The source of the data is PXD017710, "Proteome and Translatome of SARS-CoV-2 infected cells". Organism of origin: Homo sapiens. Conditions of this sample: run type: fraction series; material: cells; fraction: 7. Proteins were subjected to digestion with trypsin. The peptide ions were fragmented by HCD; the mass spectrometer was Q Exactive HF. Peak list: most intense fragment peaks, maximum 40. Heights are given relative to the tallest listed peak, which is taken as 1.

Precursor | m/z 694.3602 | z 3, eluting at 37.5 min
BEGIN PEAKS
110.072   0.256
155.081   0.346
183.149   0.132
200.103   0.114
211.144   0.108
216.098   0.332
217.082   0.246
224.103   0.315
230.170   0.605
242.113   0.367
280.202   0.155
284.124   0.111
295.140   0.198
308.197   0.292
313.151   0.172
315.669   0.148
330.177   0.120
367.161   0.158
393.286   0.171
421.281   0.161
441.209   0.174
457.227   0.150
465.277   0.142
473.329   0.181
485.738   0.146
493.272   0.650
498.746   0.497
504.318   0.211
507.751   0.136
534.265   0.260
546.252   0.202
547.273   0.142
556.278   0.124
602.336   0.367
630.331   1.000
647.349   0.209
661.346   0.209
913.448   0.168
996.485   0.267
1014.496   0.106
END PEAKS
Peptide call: (+229.16)-S(-18.01)GHHPGETPPLITPGSAQS [0.40]
Neutral mass: 2080.059 Da
Assigned peaks:
BEGIN PEAKS
110.072   0.256 Imm-H
155.081   0.346 internal PG
183.149   0.132 internal PL-CO
200.103   0.114 internal AQ
211.144   0.108 internal PL
216.098   0.332 y2-H2O
217.082   0.246 y2-NH3
224.103   0.315 internal PGS-H2O
230.170   0.605 cleaved tag
242.113   0.367 internal PGS
280.202   0.155 unassigned
284.124   0.111 internal PGE
295.140   0.198 unassigned
308.197   0.292 internal PPL
313.151   0.172 internal PGSA
315.669   0.148 b4++
330.177   0.120 unassigned
367.161   0.158 unassigned
393.286   0.171 unassigned
421.281   0.161 internal PPLI
441.209   0.174 internal PGSAQ
457.227   0.150 b7++
465.277   0.142 a3
473.329   0.181 unassigned
485.738   0.146 unassigned
493.272   0.650 b3
498.746   0.497 b8-H2O++
504.318   0.211 unassigned
507.751   0.136 b8++
534.265   0.260 unassigned
546.252   0.202 y6
547.273   0.142 b9-H2O++
556.278   0.124 b9++
602.336   0.367 a4
630.331   1.000 b4
647.349   0.209 unassigned
661.346   0.209 b11++
913.448   0.168 b7
996.485   0.267 b8-H2O
1014.496   0.106 b8
END PEAKS